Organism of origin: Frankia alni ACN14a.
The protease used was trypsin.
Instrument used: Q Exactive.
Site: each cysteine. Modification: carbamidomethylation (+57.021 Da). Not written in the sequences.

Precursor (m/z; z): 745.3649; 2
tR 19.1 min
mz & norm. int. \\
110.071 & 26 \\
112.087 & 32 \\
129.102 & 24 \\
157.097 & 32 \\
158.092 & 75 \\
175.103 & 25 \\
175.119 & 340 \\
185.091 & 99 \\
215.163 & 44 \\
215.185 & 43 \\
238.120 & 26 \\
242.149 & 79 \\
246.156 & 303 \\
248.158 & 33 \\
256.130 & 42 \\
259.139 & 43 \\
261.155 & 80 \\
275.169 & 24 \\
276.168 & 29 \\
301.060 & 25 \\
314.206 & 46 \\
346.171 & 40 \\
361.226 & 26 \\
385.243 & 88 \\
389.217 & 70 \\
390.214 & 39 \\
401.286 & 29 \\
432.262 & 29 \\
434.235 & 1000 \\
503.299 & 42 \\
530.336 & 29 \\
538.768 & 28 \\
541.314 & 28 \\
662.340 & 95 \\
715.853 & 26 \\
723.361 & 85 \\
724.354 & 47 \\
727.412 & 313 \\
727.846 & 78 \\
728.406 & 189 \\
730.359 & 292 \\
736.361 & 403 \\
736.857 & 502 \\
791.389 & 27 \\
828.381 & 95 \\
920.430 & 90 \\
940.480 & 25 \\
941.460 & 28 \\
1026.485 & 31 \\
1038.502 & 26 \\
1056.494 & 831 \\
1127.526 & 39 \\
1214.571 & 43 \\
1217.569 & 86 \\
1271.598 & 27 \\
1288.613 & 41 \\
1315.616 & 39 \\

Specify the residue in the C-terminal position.
Arginine, symbol R.

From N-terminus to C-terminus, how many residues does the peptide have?
The peptide is 14 residues long.

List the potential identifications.
SPASAREELDASTR
Probability: 99%
Other contenders: none found

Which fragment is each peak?
112.087 imm(R-NH3)
157.097 a2
158.092 y1-NH3
175.119 y1
185.091 b2
238.120 b3-H2O
256.130 b3
259.139 y2-NH3
276.168 y2
346.171 y3-NH3
434.235 y4
538.768 y9(2+)
662.340 y6
736.361 precursor-H2O(2+)
736.857 precursor-NH3(2+)
791.389 y7
828.381 b8
920.430 y8
941.460 b9
1038.502 b10-H2O
1056.494 b10
1127.526 b11
1214.571 b12
1217.569 y11-NH3
1288.613 y12-NH3
1315.616 b13

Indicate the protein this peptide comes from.
Heme chaperone HemW (FRAAL2005, Q0RP79), residues 331 to 344.